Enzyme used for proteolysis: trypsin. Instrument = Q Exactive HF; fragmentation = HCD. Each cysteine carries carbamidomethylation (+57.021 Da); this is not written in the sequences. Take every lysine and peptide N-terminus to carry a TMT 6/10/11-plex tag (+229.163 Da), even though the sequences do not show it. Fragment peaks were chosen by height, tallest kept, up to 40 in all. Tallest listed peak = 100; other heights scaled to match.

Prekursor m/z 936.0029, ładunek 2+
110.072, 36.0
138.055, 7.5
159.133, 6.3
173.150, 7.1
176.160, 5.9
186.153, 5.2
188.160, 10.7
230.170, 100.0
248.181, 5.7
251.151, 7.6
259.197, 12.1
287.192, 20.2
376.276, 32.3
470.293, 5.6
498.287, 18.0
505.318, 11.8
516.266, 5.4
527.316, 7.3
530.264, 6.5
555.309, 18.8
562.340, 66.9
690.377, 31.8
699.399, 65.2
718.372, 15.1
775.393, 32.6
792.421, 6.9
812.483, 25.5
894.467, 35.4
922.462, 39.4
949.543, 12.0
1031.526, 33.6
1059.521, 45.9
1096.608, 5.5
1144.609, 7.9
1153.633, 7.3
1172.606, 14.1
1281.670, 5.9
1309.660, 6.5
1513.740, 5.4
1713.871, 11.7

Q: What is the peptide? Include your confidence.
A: GPNGYGFHLHGEK [99%]

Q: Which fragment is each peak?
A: 110.072: Imm-H, 230.170: tag ion, 251.151: internal HL, 259.197: a1, 287.192: b1, 376.276: y1, 470.293: a3, 498.287: b3, 505.318: y2, 527.316: a4, 530.264: b8^2, 555.309: b4, 562.340: y3, 690.377: a5, 699.399: y4, 718.372: b5, 775.393: b6, 812.483: y5, 894.467: a7, 922.462: b7, 949.543: y6, 1031.526: a8, 1059.521: b8, 1096.608: y7, 1144.609: a9, 1153.633: y8, 1172.606: b9, 1281.670: a10, 1309.660: b10

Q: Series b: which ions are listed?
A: b1, b3, b4, b5, b6, b7, b8, b9 and b10.

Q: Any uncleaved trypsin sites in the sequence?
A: Missed cleavages: none.

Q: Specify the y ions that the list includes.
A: y1, y2, y3, y4, y5, y6, y7 and y8.

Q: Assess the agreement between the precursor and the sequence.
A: +1.1 ppm, based on a calculated m/z of 936.0019.